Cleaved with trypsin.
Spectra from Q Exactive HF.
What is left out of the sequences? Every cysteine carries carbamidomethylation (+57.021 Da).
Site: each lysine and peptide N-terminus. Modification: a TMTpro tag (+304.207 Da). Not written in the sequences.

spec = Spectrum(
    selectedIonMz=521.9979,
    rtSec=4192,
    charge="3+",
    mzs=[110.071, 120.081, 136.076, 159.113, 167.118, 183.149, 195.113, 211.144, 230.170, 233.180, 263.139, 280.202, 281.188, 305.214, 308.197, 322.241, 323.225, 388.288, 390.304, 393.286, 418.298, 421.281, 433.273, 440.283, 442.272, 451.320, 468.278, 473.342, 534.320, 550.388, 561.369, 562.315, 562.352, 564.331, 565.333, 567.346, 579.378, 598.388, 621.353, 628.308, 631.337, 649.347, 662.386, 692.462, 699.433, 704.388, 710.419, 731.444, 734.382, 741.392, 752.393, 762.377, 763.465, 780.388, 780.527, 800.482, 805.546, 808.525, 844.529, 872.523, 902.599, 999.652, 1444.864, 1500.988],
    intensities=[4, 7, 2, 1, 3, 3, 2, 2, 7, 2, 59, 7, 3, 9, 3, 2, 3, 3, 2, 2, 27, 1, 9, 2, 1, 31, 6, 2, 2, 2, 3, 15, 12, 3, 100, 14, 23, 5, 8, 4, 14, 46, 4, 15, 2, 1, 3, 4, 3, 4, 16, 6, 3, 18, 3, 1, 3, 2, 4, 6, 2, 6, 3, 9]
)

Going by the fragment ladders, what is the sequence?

The precursor is at m/z 521.9979, its charge is 3+, and its neutral mass is 1562.972 Da.

y series read C-terminus first; origin at water plus a proton (19.018):
y1 451.320: +432.302 = K(+304.21)
y2 579.378: +128.058 = Q
y3 692.462: +113.084 = L/I
y4 805.546: +113.084 = L/I
y5 902.599: +97.053 = P
y6 999.652: +97.053 = P
Going from the last y ion to the whole peptide (MH+): 564.33 = possibly L/I + M(+15.99), or P + Y, after taking off the terminal +304.21

Start at 1.007 (a proton) and follow the b series from the N-terminus:
b1 418.298: +417.291 = L/I with the terminal +304.21
b2 565.333: +147.035 = M(+15.99)
b3 662.386: +97.053 = P
b5 872.523: +210.137 = possibly L/I + P
(MH+ - H2O) less the final b ion: 673.45 = an unread stretch

The matched peptide is LM[+15.9949]PPLIQK, calculated mass 1562.972 Da. The mass differences alone cannot distinguish L from I.

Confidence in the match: confident, 99%
Assignments: 167.118 internal PP-CO, 183.149 internal PL-CO, 195.113 internal PP, 211.144 internal PL, 305.214 tag ion, 308.197 internal PPL, 390.304 a1, 418.298 b1, 421.281 internal PPLI, 451.320 y1, 561.369 y2-H2O, 562.352 y2-NH3, 565.333 b2, 579.378 y2, 598.388 b3-CH4SO, 662.386 b3, 692.462 y3, 805.546 y4, 808.525 b5-CH4SO, 844.529 a5, 872.523 b5, 902.599 y5, 999.652 y6